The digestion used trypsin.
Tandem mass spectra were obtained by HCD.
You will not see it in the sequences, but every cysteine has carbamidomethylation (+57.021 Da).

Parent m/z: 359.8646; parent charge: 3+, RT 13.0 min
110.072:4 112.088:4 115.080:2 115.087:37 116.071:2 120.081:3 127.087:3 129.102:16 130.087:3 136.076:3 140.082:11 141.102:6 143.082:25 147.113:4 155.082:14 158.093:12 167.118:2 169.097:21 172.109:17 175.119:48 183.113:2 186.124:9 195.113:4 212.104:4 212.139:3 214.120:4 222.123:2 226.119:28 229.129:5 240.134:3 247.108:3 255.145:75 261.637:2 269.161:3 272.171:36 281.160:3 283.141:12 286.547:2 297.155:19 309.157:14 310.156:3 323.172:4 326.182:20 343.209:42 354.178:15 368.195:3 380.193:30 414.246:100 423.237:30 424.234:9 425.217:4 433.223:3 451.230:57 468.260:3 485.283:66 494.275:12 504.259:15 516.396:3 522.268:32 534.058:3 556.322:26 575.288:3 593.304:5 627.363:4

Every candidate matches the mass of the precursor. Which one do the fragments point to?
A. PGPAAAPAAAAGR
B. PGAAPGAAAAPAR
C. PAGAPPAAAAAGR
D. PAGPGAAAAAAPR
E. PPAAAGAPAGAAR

D fits best. The matched b and y ions number 3 for A, 13 for B, 4 for C, 15 for D and 2 for E.

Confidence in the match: very high, 99%
Peak labels: 112.088 is imm(R-NH3), 115.087 is internal AA-CO, 127.087 is internal GP-CO, 141.102 is a2, 143.082 is internal AA, 155.082 is internal GP, 158.093 is y1-NH3, 169.097 is b2, 172.109 is y3++, 175.119 is y1, 212.104 is internal GPG, 214.120 is internal AAA, 226.119 is b3, 240.134 is internal AAP, 255.145 is y2-NH3, 272.171 is y2, 283.141 is internal AGPG, 297.155 is internal PGAA, 323.172 is b4, 326.182 is y3-NH3, 343.209 is y3, 368.195 is internal PGAAA, 380.193 is b5, 414.246 is y4, 423.237 is a6, 433.223 is b6-H2O, 451.230 is b6, 468.260 is y5-NH3, 485.283 is y5, 494.275 is a7, 504.259 is b7-H2O, 522.268 is b7, 556.322 is y6, 575.288 is b8-H2O, 593.304 is b8, 627.363 is y7